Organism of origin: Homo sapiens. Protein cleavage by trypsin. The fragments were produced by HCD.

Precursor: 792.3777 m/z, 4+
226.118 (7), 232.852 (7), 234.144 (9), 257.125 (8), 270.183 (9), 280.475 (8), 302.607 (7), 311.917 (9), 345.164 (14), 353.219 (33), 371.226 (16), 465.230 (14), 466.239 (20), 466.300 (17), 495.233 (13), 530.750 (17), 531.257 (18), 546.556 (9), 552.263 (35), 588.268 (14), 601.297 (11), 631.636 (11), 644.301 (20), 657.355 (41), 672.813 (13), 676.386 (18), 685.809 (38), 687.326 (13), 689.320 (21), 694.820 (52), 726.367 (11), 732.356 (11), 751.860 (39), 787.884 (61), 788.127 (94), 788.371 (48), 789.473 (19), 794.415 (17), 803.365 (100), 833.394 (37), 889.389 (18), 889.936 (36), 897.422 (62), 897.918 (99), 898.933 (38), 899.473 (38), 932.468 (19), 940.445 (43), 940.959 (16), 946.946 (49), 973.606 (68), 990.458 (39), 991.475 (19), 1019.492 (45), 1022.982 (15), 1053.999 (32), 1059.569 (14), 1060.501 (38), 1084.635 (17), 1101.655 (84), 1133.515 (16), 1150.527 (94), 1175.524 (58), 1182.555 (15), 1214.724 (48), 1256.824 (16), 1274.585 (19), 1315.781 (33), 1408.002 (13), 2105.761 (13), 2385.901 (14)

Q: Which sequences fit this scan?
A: VTREDMSSLMHTIYEVVDASVNHSSGSSK (99%)

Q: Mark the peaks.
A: 234.144 (y2); 465.230 (y5); 552.263 (y6); 689.320 (y7); 345.164 (y7²⁺); 803.365 (y8); 495.233 (y10²⁺); 1060.501 (y11); 530.750 (y11²⁺); 1175.524 (y12); 588.268 (y12²⁺); 1274.585 (y13); 687.326 (y14²⁺); 751.860 (y15²⁺); 833.394 (y16²⁺); 889.936 (y17²⁺); 940.445 (y18²⁺); 601.297 (b5); 1019.492 (b9); 1150.527 (b10); 644.301 (b11²⁺); 694.820 (b12²⁺); 897.422 (b15²⁺); 946.946 (b16²⁺); 631.636 (b16³⁺); 1053.999 (b18²⁺); 1182.555 (b21²⁺); 889.389 (b8-NH3); 1133.515 (b10-NH3); 685.809 (b12-H2O²⁺); 787.884 (p-H2O⁴⁺); 788.127 (p-NH3⁴⁺); 788.371 (p-NH3⁴⁺ iso1); 897.918 (b15²⁺ iso1)